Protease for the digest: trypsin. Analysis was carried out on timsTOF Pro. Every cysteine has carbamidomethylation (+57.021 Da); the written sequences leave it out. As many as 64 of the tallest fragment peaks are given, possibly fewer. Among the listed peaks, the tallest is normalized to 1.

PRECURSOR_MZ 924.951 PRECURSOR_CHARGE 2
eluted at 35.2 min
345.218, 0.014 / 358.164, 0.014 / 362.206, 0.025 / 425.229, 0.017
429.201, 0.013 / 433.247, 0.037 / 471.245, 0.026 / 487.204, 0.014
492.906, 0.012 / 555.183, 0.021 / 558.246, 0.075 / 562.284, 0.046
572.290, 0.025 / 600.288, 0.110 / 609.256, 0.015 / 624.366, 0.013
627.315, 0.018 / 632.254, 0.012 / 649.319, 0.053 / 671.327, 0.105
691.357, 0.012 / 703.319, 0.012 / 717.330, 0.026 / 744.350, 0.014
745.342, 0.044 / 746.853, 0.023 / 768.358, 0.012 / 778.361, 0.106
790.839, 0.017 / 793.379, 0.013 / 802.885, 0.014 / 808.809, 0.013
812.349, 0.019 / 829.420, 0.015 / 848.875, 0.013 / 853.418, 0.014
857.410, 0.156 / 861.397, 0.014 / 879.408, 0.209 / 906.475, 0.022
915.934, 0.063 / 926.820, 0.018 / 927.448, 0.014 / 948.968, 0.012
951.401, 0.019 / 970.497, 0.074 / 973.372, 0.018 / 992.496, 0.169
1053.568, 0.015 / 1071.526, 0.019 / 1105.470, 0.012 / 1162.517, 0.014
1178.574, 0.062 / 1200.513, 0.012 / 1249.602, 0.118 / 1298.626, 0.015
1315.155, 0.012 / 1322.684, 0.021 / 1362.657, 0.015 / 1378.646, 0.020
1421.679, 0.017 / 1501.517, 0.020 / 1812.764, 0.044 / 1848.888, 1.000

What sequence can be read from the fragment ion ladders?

The precursor's neutral mass is 1847.887 Da, given m/z 924.951 and charge 2+.

y ladder (C-terminus first), start = water + proton (19.018):
y(n) 362.206: +343.188 = a gap, left open
y(n) 433.247: +71.041 = A
y(n) 562.284: +129.037 = E
y(n) 649.319: +87.035 = S
y(n) 778.361: +129.042 = E
y(n) 879.408: +101.047 = T
y(n) 992.496: +113.088 = L/I
y(n) 1178.574: +186.078 = W
y(n) 1249.602: +71.028 = A
y(n) 1378.646: +129.044 = E
From: last y ion; to: whole peptide (MH+); difference: 470.25 = a gap, left open

b-ion series, N-terminus onward, starting at 1.007 (a proton):
b(n) 358.164: +357.157 = a gap, left open
b(n) 471.245: +113.081 = L/I
b(n) 600.288: +129.043 = E
b(n) 671.327: +71.039 = A
b(n) 857.410: +186.083 = W
b(n) 970.497: +113.087 = L/I
b(n) 1071.526: +101.029 = T

Partial sequence: <gap 357.157>LEAWLTESEA<gap 343.188>. L stands for leucine or isoleucine, which have the same mass.

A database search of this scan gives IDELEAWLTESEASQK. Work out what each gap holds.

357.157 Da is IDE, whose residues add up to 357.154.
343.188 Da is SQK, whose residues add up to 343.186.
Calculated mass 1847.879 Da; observed 1847.887 Da.

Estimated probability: 99%
Marked peaks: 358.164 (b3); 362.206 (y3); 433.247 (y4); 471.245 (b4); 487.204 (int DELE); 562.284 (y5); 600.288 (b5); 649.319 (y6); 671.327 (b6); 778.361 (y7); 857.410 (b7); 861.397 (y8-H2O); 879.408 (y8); 915.934 (p-H2O^2+); 970.497 (b8); 992.496 (y9); 1071.526 (b9); 1178.574 (y10); 1249.602 (y11); 1378.646 (y12); 1848.888 (p)